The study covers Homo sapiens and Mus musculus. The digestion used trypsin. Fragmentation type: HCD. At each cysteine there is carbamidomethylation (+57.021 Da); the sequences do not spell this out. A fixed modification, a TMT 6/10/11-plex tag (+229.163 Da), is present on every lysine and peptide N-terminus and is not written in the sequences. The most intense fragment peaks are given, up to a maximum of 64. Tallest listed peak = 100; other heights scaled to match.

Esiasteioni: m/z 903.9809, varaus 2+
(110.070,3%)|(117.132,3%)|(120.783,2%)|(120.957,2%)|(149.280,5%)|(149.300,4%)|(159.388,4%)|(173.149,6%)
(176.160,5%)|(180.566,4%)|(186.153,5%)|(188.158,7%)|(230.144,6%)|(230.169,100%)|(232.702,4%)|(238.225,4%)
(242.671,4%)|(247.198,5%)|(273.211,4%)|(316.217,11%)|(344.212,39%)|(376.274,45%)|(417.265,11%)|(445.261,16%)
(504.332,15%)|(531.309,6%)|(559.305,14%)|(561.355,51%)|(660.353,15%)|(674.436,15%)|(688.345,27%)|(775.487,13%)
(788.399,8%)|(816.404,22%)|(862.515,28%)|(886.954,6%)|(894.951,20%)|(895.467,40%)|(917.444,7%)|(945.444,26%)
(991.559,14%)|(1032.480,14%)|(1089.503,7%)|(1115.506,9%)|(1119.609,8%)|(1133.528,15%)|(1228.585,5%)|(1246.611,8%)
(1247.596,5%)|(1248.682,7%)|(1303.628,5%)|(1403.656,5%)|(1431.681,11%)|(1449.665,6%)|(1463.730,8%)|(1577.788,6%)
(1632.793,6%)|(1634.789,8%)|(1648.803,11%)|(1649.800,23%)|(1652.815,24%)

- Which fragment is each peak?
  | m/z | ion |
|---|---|
| 376.274 | y(1) |
| 504.332 | y(2) |
| 561.355 | y(3) |
| 674.436 | y(4) |
| 775.487 | y(5) |
| 862.515 | y(6) |
| 991.559 | y(7) |
| 1119.609 | y(8) |
| 1463.730 | y(11) |
| 344.212 | b(1) |
| 445.261 | b(2) |
| 559.305 | b(3) |
| 688.345 | b(4) |
| 816.404 | b(5) |
| 945.444 | b(6) |
| 1032.480 | b(7) |
| 1133.528 | b(8) |
| 1246.611 | b(9) |
| 1303.628 | b(10) |
| 1431.681 | b(11) |
| 1115.506 | b(8)-18 |
| 1228.585 | b(9)-18 |
| 316.217 | a(1) |
| 417.265 | a(2) |
| 531.309 | a(3) |
| 660.353 | a(4) |
| 917.444 | a(6) |
| 895.467 | precursor-17^2 |
| 230.169 | tag ion |

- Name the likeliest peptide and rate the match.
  {"NTNEQESTLGQK": "99%"}

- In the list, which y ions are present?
  y1, y2, y3, y4, y5, y6, y7, y8 and y11.

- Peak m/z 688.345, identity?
  The ion b(4) gives the peak at m/z 688.345; it corresponds to the first 4 residues (NTNE), charge 1+.